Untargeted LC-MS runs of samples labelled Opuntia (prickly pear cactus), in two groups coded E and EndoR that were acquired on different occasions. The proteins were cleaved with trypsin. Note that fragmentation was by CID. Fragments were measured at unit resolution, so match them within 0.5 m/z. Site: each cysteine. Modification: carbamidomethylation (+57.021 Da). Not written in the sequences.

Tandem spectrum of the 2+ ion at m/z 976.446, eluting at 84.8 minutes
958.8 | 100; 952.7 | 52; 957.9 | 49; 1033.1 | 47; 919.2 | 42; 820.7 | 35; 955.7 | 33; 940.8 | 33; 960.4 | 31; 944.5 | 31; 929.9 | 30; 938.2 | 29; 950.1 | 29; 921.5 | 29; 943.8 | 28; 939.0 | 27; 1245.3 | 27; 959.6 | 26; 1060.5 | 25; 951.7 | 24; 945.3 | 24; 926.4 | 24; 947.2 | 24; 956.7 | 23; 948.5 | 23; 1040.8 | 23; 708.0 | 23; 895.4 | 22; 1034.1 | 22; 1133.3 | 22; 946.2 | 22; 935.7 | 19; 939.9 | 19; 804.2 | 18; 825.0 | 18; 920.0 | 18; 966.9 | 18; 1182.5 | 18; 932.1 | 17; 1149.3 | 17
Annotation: {"804.2": "y(6)", "919.2": "b(8)", "932.1": "y(7)", "1033.1": "y(8)", "1034.1": "y(8) M+1", "1245.3": "y(10)"}
Best match: DVMDM[Oxidation]VLVTQYFDTMK, probability 55%; DVM[Oxidation]DMVLVTQYFDTMK, probability 35%
Observed mass: 1950.877 Da